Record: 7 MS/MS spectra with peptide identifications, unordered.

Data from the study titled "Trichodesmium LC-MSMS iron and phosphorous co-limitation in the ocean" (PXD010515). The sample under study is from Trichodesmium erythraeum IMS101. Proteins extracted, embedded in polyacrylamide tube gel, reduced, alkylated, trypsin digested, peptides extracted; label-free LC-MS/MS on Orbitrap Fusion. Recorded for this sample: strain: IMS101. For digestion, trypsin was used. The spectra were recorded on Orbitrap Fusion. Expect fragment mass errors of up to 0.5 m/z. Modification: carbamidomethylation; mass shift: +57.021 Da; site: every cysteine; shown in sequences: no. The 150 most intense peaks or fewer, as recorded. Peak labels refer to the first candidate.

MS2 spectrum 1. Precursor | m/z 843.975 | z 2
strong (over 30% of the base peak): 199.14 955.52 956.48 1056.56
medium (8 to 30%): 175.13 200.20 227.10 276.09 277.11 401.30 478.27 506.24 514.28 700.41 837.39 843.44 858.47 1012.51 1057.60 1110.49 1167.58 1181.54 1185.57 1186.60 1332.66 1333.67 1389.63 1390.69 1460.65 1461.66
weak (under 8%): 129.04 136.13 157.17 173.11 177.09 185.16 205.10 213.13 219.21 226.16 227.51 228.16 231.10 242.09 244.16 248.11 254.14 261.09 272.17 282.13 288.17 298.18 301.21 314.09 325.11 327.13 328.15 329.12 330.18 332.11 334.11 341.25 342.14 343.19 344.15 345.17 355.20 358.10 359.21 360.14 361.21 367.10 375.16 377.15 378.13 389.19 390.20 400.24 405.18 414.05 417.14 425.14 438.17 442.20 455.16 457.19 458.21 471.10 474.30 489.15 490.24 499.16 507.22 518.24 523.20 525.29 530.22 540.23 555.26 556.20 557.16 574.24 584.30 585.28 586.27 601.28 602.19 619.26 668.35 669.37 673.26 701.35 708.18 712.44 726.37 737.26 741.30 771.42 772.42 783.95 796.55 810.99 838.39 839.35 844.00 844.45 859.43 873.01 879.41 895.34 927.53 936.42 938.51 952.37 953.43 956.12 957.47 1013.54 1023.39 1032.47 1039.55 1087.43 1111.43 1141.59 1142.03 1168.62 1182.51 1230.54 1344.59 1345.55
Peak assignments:
| m/z | ion |
|---|---|
| 175.13 | y1 +R |
| 288.17 | y2 +I |
| 401.30 | y3 +I |
| 514.28 | y4 +I |
| 700.41 | y6 +GE |
| 771.42 | y7 +A |
| 858.47 | y8 +S |
| 955.52 | y9 +P |
| 478.27 | y9++ |
| 1056.56 | y10 +T |
| 1185.57 | y11 +E |
| 1332.66 | y12 +F |
| 1389.63 | y13 +G |
| 1460.65 | y14 +A |
| 227.10 | b2 +LI |
| 298.18 | b3 +A |
| 355.20 | b4 +G |
| 938.51 | y9-NH3 |
| 1039.55 | y10-NH3 |
| 1167.58 | y11-H2O |
| 199.14 | a2 |
| 474.30 | a5 |
| 701.35 | y6 isotope |
| 859.43 | y8 isotope |
| 1057.60 | y10 isotope |
| 1186.60 | y11 isotope |
| 1333.67 | y12 isotope |
| 1390.69 | y13 isotope |
| 1461.66 | y14 isotope |
Proposed sequence: LIAGFETPSAGEIIIR
Match confidence: very high

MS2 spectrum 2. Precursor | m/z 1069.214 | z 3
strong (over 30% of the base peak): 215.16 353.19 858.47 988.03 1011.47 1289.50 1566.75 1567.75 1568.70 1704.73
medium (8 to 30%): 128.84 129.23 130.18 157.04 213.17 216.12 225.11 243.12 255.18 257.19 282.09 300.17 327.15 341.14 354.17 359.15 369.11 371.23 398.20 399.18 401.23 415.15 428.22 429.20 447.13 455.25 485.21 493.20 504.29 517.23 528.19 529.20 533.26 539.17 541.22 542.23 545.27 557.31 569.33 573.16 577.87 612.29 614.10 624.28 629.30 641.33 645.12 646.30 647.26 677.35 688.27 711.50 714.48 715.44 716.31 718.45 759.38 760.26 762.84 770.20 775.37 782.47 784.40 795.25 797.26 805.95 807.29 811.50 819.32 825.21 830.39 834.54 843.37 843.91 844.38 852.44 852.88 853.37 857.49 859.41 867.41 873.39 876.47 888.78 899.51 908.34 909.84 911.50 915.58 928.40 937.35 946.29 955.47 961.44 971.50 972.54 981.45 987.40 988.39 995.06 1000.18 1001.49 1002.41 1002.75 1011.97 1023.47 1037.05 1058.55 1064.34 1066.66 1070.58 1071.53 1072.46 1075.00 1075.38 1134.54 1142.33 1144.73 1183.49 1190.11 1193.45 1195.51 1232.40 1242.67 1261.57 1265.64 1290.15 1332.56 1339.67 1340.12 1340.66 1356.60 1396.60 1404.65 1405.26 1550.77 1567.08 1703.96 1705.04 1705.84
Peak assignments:
| m/z | ion |
|---|---|
| 517.23 | y4 |
| 646.30 | y5 +E |
| 759.38 | y6 +I |
| 858.47 | y7 +V |
| 971.50 | y8 +I |
| 1242.67 | y11 +GDV |
| 1356.60 | y12 +N |
| 1566.75 | y14 +PL |
| 1703.96 | y15 +H |
| 852.44 | y15++ |
| 1075.00 | y19++ |
| 1232.40 | y22++ +SNI |
| 1289.50 | y24++ +GG |
| 243.12 | b2 +EI |
| 300.17 | b3 +G |
| 399.18 | b4 +V |
| 528.19 | b5 +E |
| 629.30 | b6 +T |
| 830.39 | b9 +GGS |
| 1332.56 | b13 |
| 255.18 | y2-NH3 |
| 225.11 | b2-H2O |
| 215.16 | a2 |
| 1011.47 | b20++ or y18++ |
| 1339.67 | y25++ or y12-NH3 |
| 760.26 | y6 isotope |
| 859.41 | y7 isotope |
| 972.54 | y8 isotope |
Proposed sequence: EIGVETGGSNIQFAVHPLNGDVIVIEMNPR
Match confidence: high

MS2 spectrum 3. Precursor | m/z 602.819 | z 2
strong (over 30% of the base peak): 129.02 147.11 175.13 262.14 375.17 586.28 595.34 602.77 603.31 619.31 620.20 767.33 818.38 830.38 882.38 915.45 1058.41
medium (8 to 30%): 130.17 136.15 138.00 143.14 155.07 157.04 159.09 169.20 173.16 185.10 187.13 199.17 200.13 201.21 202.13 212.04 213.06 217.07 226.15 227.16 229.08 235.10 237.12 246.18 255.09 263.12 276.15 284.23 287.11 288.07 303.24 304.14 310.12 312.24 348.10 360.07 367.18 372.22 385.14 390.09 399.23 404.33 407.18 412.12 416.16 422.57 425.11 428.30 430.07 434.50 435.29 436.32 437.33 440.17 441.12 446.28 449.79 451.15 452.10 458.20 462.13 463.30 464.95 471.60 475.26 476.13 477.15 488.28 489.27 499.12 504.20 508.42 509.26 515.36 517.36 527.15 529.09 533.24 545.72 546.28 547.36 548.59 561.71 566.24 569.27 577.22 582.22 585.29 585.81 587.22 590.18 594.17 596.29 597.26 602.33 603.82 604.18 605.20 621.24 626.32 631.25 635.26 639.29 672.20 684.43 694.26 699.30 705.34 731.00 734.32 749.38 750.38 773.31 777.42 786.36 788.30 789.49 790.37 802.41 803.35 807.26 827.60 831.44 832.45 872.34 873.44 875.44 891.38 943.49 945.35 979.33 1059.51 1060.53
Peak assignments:
| m/z | ion |
|---|---|
| 147.11 | y1 +K |
| 262.14 | y2 +D |
| 375.17 | y3 +L |
| 489.27 | y4 +N |
| 586.28 | y5 +P |
| 348.10 | b3 +LSF |
| 504.20 | b4 +R |
| 619.31 | b5 +D |
| 830.38 | b7 +PN |
| 943.49 | b8 +L |
| 1058.41 | b9 +D |
| 129.02 | y1-H2O |
| 699.30 | b6-NH3 |
| 173.16 | a2 |
| 587.22 | y5 isotope |
| 620.20 | b5 isotope |
| 831.44 | b7 isotope |
| 1059.51 | b9 isotope |
Proposed sequence: LSFRDPNLDK
Match confidence: very high

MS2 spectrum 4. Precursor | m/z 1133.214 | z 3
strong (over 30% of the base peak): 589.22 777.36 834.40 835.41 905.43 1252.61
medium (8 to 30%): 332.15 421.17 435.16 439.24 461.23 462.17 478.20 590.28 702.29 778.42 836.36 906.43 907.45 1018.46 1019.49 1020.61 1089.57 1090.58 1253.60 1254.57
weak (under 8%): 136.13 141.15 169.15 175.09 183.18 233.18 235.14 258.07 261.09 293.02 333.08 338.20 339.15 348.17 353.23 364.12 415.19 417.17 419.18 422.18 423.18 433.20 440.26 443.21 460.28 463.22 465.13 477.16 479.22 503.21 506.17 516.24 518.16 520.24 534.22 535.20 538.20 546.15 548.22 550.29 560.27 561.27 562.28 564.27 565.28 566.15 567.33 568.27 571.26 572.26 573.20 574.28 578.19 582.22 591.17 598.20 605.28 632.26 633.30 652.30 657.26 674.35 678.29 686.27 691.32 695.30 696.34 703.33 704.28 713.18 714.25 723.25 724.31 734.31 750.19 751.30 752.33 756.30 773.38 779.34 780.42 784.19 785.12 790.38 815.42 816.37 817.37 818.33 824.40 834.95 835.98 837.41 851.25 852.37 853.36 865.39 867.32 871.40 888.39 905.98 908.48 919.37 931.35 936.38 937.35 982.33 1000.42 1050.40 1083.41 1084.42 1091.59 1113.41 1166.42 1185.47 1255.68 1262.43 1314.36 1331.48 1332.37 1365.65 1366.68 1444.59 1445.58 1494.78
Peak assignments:
| m/z | ion |
|---|---|
| 175.09 | y1 +R |
| 338.20 | y2 +Y |
| 439.24 | y3 +T |
| 567.33 | y4 +Q |
| 777.36 | y6 +PL |
| 834.40 | y7 +G |
| 905.43 | y8 +A |
| 1018.46 | y9 +L |
| 1089.57 | y10 +A |
| 1252.61 | y11 +Y |
| 1365.65 | y12 +I |
| 261.09 | b2 +IF |
| 332.15 | b3 +A |
| 419.18 | b4 +S |
| 548.22 | b5 +E |
| 695.30 | b6 +F |
| 752.33 | b7 +G |
| 867.32 | b8 +D |
| 982.33 | b9 +D |
| 1331.48 | b12 +YDA |
| 1444.59 | b13 +I |
| 421.17 | y3-H2O |
| 816.37 | y7-H2O |
| 734.31 | b7-H2O |
| 136.13 | immonium Y |
| 696.34 | b6 isotope |
| 778.42 | y6 isotope |
| 1019.49 | y9 isotope |
| 1090.58 | y10 isotope |
| 1253.60 | y11 isotope |
| 1332.37 | b12 isotope |
| 1366.68 | y12 isotope |
| 1445.58 | b13 isotope |
Proposed sequence: IFASEFGDDYDAIPAYEQIYALAGPLQTYR
Match confidence: very high

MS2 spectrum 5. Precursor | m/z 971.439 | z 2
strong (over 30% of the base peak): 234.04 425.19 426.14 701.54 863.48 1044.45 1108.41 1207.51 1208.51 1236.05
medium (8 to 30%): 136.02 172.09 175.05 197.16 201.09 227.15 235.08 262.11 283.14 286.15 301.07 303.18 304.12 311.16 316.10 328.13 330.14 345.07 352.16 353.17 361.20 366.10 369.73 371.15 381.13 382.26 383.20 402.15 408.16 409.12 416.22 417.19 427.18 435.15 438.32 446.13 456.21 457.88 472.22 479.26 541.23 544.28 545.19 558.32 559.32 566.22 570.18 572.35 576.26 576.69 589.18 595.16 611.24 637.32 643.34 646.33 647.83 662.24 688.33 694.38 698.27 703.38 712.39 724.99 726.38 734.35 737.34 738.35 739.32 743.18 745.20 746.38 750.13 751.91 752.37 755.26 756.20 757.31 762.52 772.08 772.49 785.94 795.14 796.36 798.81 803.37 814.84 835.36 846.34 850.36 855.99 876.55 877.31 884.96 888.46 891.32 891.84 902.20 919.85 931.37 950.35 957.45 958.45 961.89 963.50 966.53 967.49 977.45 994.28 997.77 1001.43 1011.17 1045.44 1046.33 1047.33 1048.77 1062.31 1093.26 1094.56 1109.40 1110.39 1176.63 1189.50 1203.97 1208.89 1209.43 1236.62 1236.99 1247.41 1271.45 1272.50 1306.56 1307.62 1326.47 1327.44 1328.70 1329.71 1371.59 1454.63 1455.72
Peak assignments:
| m/z | ion |
|---|---|
| 175.05 | y1 +R |
| 303.18 | y2 +Q |
| 416.22 | y3 +I |
| 803.37 | y6 +EEE |
| 950.35 | y7 +M(ox) |
| 1108.41 | y9 +SA |
| 1271.45 | y10 +Y |
| 262.11 | b2 +NF |
| 425.19 | b3 +Y |
| 572.35 | b4 +F |
| 286.15 | y2-NH3 |
| 408.16 | b3-NH3 |
| 234.04 | a2 |
| 544.28 | a4 |
| 643.34 | a5 |
| 136.02 | immonium Y |
| 426.14 | b3 isotope |
| 1109.40 | y9 isotope |
| 1272.50 | y10 isotope |
Proposed sequence: NFYFVYSAM(ox)EEEIQR
Match confidence: very high

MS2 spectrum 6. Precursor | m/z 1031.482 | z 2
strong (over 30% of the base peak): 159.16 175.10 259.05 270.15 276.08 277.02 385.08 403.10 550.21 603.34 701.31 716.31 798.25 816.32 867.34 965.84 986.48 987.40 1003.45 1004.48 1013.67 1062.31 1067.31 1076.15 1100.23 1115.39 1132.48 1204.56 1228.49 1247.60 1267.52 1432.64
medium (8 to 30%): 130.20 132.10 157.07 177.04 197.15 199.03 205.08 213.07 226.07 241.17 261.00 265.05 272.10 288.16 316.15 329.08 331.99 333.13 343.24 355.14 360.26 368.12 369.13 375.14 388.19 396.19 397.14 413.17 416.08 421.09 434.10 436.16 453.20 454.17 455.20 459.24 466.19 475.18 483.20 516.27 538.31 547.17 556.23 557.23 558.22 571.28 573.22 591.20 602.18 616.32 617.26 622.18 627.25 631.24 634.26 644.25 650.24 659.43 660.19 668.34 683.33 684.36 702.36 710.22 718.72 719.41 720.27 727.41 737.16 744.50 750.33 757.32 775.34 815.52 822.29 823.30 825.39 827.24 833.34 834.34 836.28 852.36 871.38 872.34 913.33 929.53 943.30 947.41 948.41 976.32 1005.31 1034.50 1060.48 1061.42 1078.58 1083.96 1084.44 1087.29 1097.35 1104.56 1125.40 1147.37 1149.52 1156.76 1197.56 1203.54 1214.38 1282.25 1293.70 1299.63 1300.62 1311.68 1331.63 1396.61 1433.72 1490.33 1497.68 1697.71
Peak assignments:
| m/z | ion |
|---|---|
| 175.10 | y1 +R |
| 516.27 | y4 +LID |
| 603.34 | y5 +S |
| 750.33 | y6 +F |
| 1067.31 | y9 +GIM(ox) |
| 1267.52 | y11 +AE |
| 634.26 | y11++ |
| 157.07 | y1-H2O |
| 272.10 | y2-H2O |
| 385.08 | b3-H2O |
| 1147.37 | b10-H2O |
| 375.14 | a3 |
| 403.10 | b3 or y3 |
Proposed sequence: WDTYTQAEGIM(ox)FSLIDR
Match confidence: high

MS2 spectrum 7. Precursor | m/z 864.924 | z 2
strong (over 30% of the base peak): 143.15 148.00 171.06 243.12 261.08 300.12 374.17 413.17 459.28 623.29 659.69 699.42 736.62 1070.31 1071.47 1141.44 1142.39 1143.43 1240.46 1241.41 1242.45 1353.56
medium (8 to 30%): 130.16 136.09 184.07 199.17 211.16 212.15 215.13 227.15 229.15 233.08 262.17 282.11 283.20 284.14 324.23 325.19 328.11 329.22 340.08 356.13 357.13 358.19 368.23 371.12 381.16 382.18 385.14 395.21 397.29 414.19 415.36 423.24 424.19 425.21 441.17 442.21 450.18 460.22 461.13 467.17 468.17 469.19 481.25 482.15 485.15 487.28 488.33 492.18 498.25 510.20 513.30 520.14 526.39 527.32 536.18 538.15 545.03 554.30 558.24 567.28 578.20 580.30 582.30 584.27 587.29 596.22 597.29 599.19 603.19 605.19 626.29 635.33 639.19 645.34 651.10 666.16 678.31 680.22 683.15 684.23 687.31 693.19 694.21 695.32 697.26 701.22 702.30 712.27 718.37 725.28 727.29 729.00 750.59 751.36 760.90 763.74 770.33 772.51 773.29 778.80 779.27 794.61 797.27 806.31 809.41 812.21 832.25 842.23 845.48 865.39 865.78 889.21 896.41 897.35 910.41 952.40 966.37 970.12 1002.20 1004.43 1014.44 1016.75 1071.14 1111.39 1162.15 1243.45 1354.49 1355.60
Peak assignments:
| m/z | ion |
|---|---|
| 148.00 | y1 +E |
| 261.08 | y2 +L |
| 605.19 | y5 +QSE |
| 171.06 | b2 +GL |
| 300.12 | b3 +E |
| 413.17 | b4 +L |
| 526.39 | b5 +L |
| 896.41 | b8 +NQQ |
| 243.12 | y2-H2O |
| 701.22 | y6-H2O |
| 282.11 | b3-H2O |
| 395.21 | b4-H2O |
| 623.29 | b6-NH3 |
| 751.36 | b7-NH3 |
| 143.15 | a2 |
| 498.25 | a5 |
Proposed sequence: GLELLNQQNNQSELE
Match confidence: very high